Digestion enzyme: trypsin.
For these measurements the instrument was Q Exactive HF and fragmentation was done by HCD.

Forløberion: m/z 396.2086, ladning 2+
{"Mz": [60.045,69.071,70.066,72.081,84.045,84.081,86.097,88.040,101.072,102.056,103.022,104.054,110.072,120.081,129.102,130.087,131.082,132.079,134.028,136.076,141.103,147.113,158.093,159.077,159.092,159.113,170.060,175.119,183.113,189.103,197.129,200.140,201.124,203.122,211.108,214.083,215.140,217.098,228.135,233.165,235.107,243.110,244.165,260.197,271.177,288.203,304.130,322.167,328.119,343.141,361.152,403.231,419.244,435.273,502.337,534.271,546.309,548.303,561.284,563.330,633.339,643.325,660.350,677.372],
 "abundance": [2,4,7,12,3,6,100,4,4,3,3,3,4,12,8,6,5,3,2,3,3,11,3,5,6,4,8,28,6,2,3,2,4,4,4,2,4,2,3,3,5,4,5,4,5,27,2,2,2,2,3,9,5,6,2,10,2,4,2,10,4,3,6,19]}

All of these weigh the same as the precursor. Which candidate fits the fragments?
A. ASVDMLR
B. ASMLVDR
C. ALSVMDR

The peptide is ASVDMLR (A).

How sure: 98%
Ions assigned:
- 60.05: imm(S)
- 72.08: imm(V)
- 86.10: imm(L/I)
- 88.04: imm(D)
- 104.05: imm(M)
- 131.08: a2
- 158.09: y1-NH3
- 159.08: b2
- 175.12: y1
- 271.18: y2-NH3
- 288.20: y2
- 419.24: y3
- 534.27: y4
- 633.34: y5